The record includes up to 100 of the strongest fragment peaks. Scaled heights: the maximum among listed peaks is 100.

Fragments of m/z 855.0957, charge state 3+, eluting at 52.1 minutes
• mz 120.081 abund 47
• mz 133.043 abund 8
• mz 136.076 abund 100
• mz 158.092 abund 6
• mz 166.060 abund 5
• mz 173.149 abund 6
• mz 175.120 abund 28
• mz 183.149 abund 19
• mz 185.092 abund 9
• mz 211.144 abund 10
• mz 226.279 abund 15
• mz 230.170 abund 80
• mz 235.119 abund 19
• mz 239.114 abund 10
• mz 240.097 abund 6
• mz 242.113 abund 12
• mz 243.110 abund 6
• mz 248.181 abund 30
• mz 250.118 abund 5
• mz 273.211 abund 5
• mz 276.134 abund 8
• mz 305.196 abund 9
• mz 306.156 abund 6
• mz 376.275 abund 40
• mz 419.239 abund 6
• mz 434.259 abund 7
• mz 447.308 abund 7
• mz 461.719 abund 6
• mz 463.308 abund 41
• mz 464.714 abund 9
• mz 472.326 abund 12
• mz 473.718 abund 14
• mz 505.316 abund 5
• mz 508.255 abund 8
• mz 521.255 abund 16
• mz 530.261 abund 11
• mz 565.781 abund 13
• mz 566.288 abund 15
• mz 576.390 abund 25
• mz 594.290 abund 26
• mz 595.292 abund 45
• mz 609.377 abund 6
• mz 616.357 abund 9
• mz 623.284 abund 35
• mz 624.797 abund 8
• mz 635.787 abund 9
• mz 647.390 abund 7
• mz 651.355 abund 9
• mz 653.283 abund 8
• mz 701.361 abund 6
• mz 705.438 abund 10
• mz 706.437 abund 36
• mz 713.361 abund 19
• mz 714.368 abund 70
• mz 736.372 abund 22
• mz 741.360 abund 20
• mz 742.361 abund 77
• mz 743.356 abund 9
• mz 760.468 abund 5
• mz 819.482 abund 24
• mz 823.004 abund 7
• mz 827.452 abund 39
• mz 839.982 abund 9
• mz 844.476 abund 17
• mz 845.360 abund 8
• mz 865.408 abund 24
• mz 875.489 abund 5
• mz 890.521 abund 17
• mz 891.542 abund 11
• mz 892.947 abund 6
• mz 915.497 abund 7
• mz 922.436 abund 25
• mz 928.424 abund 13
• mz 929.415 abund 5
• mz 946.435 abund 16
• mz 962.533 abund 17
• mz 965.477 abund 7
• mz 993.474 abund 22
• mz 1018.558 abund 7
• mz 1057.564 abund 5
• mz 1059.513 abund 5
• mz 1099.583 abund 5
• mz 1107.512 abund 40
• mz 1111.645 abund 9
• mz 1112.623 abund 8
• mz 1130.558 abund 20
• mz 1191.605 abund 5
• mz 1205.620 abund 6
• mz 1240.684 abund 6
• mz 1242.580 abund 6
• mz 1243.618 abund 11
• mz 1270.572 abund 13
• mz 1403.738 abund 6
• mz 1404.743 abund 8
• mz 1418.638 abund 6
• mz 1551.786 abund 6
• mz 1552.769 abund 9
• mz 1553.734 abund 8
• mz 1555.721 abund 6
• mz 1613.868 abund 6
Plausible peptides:
  (tmt)-YDDIEGANYFQQANELSK(tmt), secure, 99%
Modifications: a TMT 6/10/11-plex tag on the N-terminus and a TMT 6/10/11-plex tag on K18 | Formula: C108[13C]8H173N25[15N]2O38 | Mass error: +0.3 ppm | Intensity explained: 41% | Backbone bonds with an ion: 15 of 17 | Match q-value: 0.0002 | Species: Homo sapiens | Precursor neutral mass: 2562.265 Da | Residues whose order the peaks leave open: Y1-D2, F10-Q11
Peak annotations: 136.08 = Imm-Y | 230.17 = cleaved tag | 120.08 = Imm-F | 595.29 = a3 | 463.31 = y2 | 1107.51 = b8 | 376.28 = y1 | 623.28 = b3 | 576.39 = y3 | 922.44 = b6 | 865.41 = b5 | 819.48 = y5 | 993.47 = b7 | 736.37 = b4 | 890.52 = y6 | 1270.57 = b9 | 705.44 = y4 | 1552.77 = y11-H2O | 508.26 = b2 | 965.48 = a7 | 1018.56 = y7 | 1242.58 = a9 | 243.11 = internal-GAN

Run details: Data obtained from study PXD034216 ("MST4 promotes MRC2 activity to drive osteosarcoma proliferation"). Organism: Homo sapiens. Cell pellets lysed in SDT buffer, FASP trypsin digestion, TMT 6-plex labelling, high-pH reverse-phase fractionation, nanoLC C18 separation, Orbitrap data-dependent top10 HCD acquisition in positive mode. For digestion, trypsin was used. Acquisition: HCD on Orbitrap Fusion.